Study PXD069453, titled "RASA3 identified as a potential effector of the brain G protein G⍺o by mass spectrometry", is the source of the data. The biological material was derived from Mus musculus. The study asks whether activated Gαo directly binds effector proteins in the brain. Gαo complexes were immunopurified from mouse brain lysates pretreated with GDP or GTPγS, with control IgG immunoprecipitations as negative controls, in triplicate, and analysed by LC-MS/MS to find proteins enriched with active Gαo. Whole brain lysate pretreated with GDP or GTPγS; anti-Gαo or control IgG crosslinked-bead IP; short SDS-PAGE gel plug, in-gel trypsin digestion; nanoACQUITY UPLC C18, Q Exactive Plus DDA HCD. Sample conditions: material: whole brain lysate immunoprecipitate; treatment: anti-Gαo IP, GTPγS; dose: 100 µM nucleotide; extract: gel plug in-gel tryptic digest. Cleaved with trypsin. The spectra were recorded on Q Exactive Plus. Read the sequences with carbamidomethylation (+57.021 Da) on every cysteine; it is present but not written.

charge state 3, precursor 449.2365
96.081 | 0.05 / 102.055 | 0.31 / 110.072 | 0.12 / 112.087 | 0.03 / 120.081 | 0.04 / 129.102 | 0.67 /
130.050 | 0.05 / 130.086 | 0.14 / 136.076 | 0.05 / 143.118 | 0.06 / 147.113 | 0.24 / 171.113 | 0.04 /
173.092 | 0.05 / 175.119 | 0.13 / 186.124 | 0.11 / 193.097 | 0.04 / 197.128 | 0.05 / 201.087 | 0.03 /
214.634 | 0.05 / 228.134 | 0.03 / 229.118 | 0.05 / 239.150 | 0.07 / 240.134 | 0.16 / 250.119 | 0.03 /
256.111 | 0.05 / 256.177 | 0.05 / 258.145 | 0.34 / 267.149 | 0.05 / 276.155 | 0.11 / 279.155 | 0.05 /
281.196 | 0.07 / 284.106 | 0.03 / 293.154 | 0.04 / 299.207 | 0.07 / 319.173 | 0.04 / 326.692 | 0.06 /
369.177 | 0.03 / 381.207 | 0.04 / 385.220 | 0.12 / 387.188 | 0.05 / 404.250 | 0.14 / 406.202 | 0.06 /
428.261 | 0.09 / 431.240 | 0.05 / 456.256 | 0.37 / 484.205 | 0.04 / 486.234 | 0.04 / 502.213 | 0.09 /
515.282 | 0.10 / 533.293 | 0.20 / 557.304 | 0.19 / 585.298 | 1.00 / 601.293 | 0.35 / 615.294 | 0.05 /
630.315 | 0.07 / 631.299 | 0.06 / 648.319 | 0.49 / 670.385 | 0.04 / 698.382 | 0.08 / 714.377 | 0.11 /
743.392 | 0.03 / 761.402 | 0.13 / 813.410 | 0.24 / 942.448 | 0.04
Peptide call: VREAELDEKEK
Certainty: secure, 99%
Other candidates: nothing close
Formula: C56H96N16O22
Monoisotopic mass: 1344.6885 Da
Intensity explained: 75%
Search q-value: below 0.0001
Protein match: Isoform 7 of Ankyrin-2 (Ank2, Q8C8R3-7)
Neutral mass: 1344.688 Da
Matched peaks:
y(1) 147.113
y(2) 276.155
y(3) 404.250
y(4) 533.293
y(4)++ 267.149
y(5) 648.319
y(6) 761.402
y(6)++ 381.207
b(2) 256.177
b(3) 385.220
b(4) 456.256
b(5) 585.298
b(5)++ 293.154
b(6) 698.382
b(7) 813.410
b(8) 942.448
y(1)-H2O 129.102
y(1)-NH3 130.086
y(2)-H2O 258.145
y(4)-H2O 515.282
y(5)-H2O 630.315
y(5)-NH3 631.299
y(6)-H2O 743.392
b(2)-NH3 239.150
b(2)-NH3++ 120.081
a(4) 428.261
a(5) 557.304
a(6) 670.385
int(EA-CO) 173.092
int(EA) 201.087
int(LD) 229.118
int(EKE-H2O) 369.177
int(EKE) 387.188
int(REAE) 486.234
int(DEKE) 502.213
immonium E 102.055
immonium R-NH3 112.087